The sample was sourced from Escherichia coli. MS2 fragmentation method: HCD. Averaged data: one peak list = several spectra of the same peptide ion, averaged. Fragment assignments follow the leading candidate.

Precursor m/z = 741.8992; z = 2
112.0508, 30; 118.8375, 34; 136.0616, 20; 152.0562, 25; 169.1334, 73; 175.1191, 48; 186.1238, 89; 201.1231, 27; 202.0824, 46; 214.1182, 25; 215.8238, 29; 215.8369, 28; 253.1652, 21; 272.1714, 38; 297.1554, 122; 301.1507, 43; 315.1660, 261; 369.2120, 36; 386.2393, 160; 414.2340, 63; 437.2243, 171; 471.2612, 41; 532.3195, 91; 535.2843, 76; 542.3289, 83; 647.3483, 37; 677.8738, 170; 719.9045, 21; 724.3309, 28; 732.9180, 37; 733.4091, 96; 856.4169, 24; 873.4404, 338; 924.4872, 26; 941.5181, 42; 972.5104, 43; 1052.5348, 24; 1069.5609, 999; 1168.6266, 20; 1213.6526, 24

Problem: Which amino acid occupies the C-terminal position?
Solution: R, that is, arginine.

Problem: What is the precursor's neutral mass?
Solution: 1481.784 Da = 2 × (m/z − 1.00728).

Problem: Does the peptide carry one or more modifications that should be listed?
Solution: None to report.

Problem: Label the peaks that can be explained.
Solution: y1 +R 175.1191; y4 +KQT 532.3195; y5 +D 647.3483; y7 +PE 873.4404; y7(2+) 437.2243; y8 +V 972.5104; y9 +P 1069.5609; y9(2+) 535.2843; y10 +V 1168.6266; b2 +IS 201.1231; b3 +N 315.1660; b4 +V 414.2340; y7-NH3 856.4169; y9-NH3 1052.5348; b3-H2O 297.1554; a4 386.2393; internal NV-CO 186.1238; internal SN 202.0824; internal NV 214.1182; internal SNV 301.1507

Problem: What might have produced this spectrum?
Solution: ISNVPVPEDKQTR, probability 99%

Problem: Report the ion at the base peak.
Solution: Peak at m/z 1069.5609, assigned y9: the last 9 residues (PVPEDKQTR), charge 1+.

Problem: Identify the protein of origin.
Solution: Uncharacterized sulfatase YdeN (ydeN, P77318), residues 189 to 201.

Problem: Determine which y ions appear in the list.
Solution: y1, y4, y5, y7, y8, y9 and y10.

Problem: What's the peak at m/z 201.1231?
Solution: Ion b2 is the peak at m/z 201.1231: the first 2 residues (IS), charge 1+.